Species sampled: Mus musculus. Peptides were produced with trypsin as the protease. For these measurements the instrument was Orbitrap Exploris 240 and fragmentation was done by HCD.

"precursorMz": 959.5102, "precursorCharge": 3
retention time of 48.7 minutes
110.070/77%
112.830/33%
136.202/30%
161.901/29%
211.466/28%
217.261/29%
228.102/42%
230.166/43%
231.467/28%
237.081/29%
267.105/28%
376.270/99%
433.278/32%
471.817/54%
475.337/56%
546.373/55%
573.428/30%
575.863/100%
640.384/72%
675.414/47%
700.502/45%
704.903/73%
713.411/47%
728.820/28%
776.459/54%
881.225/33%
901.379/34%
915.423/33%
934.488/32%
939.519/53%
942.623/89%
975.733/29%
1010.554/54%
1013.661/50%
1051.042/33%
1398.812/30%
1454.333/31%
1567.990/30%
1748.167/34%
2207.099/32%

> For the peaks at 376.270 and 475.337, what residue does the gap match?
The peaks are 99.067 apart, matching valine (V) with residue mass 99.068.

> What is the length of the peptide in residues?
Its length is 19 residues.

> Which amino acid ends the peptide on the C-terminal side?
K, lysine.

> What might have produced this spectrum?
(tmt)-K(tmt)LLEAHEEQNSEAYTEAVK(tmt) (0.99)

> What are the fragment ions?
y1 376.270, y2 475.337, y3 546.373, y4 675.414, y5 776.459, y6 939.519, y7 1010.554, b2 700.502, b4 942.623, b4^2 471.817, b5 1013.661, b6^2 575.863, b7^2 640.384, b8^2 704.903, b14^2 1051.042, internal HE 267.105, immonium H 110.070, cleaved tag 230.166

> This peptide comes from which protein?
Beta-soluble NSF attachment protein (Napb, P28663), residues 246 to 264.

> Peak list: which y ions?
y1, y2, y3, y4, y5, y6 and y7.

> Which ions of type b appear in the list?
b2, b4, b5, b6, b7, b8 and b14.